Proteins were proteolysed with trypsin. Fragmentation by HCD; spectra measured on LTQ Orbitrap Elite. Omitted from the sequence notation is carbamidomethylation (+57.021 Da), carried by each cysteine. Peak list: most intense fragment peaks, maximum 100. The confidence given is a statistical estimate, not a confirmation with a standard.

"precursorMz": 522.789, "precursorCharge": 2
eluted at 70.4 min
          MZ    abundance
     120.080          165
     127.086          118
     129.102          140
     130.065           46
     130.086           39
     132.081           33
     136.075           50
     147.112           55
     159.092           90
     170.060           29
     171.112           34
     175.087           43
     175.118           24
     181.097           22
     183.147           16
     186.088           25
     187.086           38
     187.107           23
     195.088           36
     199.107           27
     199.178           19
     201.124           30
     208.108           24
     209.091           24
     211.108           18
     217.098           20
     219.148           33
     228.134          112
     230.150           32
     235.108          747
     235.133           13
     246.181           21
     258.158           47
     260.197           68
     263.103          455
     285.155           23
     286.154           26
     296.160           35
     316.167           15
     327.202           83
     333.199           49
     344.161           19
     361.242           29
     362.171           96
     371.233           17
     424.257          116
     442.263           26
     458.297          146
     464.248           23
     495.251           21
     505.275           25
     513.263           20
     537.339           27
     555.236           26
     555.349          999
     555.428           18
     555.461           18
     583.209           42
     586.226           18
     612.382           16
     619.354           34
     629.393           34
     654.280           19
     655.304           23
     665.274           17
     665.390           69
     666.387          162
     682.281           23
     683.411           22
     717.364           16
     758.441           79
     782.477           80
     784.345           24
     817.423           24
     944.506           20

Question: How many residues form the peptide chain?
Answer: Residues: 9.

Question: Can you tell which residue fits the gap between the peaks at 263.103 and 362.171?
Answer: Gap: 99.068 | Match: valine (V) | Residue mass: 99.068

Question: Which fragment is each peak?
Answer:
260.197  y2
361.242  y3
458.297  y4
555.349  y5
683.411  y6
782.477  y7
263.103  b2
362.171  b3
537.339  y5-H2O
666.387  y6-NH3
333.199  y6-H2O^2
344.161  b3-H2O
235.108  a2
171.112  internal PT-CO
181.097  internal PT-H2O
199.107  internal PT
228.134  internal VQ
230.150  internal TK
296.160  internal PPT
327.202  internal PTK
424.257  internal PPTK
120.080  F immonium

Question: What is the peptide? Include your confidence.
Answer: DFVQPPTKI, almost certain

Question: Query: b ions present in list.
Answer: b2 and b3.